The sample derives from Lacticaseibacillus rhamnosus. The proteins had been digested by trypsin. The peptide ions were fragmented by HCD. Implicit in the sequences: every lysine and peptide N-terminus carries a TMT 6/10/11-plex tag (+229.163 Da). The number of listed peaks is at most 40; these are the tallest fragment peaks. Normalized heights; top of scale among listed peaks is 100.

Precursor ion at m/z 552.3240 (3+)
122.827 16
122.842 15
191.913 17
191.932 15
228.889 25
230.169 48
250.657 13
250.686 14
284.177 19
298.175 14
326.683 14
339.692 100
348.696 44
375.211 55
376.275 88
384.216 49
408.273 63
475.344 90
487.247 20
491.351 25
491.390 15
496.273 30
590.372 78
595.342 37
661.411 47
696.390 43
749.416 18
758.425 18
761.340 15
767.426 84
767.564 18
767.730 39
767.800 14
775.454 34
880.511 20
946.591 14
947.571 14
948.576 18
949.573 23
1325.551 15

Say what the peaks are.
  230.169 tag ion
  298.175 b3 2+
  339.692 b4-H2O 2+
  348.696 b4 2+
  375.211 b5-H2O 2+
  376.275 y1
  384.216 b5 2+
  475.344 y2
  496.273 b2
  590.372 y3
  595.342 b3
  661.411 y4
  696.390 b4
  749.416 b5-H2O
  758.425 y5-NH3
  767.426 b5
  775.454 y5
  880.511 b6

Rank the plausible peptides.
HEVTAINADVK
ID confidence: secure, 99%

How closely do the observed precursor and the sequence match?
The expected m/z is 552.3225, making the error +2.8 ppm.

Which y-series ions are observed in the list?
y1, y2, y3, y4 and y5.